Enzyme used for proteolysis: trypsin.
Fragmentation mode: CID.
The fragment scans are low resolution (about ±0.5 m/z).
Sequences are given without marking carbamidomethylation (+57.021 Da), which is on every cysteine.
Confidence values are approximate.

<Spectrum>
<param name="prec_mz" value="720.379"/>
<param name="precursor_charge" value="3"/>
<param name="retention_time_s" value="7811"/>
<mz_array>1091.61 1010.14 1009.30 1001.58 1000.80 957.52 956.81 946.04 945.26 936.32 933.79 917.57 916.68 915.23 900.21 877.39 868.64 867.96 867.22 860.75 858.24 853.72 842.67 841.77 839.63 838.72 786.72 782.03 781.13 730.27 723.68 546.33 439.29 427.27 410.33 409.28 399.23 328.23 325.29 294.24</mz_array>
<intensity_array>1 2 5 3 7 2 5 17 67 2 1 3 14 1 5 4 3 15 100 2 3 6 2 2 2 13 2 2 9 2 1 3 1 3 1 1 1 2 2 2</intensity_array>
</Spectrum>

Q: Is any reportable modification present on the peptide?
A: No.

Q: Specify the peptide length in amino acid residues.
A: 20 residues in total.

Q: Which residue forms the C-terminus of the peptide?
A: Lysine, written K.

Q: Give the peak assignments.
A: y15^2 at 867.22 | y17^2 at 945.26 | y16^2 at 916.68 | y14^2 at 838.72 | y13^2 at 781.13 | y18^2 at 1009.30 | y7 at 877.39 | b5 at 427.27 | y4 at 546.33 | y2 at 294.24

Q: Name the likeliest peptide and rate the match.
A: AAQGVGDDLLQTLFLAHDFK
Match confidence: firm

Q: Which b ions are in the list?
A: b5.